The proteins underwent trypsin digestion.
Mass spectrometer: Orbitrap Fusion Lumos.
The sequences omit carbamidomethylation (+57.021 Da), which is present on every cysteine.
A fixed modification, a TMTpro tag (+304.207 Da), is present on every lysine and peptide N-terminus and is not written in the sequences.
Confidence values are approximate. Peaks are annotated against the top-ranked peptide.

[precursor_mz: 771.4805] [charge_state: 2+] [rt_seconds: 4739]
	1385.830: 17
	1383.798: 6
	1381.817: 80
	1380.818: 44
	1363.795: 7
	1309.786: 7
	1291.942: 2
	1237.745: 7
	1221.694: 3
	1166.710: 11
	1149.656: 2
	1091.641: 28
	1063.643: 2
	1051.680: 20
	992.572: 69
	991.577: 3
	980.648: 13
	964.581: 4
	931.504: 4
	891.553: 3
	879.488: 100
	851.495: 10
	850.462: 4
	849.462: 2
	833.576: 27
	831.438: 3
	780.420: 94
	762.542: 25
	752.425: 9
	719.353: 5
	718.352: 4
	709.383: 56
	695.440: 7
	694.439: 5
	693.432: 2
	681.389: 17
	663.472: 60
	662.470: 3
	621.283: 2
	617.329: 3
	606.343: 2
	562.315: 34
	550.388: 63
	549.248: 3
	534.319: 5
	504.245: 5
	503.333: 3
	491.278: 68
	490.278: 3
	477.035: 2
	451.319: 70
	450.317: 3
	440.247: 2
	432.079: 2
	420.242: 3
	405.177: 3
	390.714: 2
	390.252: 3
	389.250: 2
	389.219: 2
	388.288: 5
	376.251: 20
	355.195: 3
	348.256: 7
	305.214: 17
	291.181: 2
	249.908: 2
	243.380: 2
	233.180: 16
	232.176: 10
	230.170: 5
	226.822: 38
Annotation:
451.319  y1
550.388  y2
663.472  y3
762.542  y4
833.576  y5
980.648  y6
1051.680  y7
1166.710  y8
376.251  b1
491.278  b2
562.315  b3
709.383  b4
780.420  b5
879.488  b6
992.572  b7
1091.641  b8
348.256  a1
534.319  a3
681.389  a4
752.425  a5
851.495  a6
964.581  a7
1063.643  a8
389.219  internal AFAV
405.177  internal DAFA
305.214  tag ion
Interpretation: ADAFAVIVK
Probability: 0.99
Alternatives: none in contention
PTMs: only the fixed ones
Chemical formula: C60[13C]14H122N12[15N]4O18
Precursor mass error: -0.6 ppm
Share of listed intensity explained: 71%
Cleavages seen: 8 of 8
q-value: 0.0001
Observed mass: 1540.946 Da
Order not shown by the fragments: none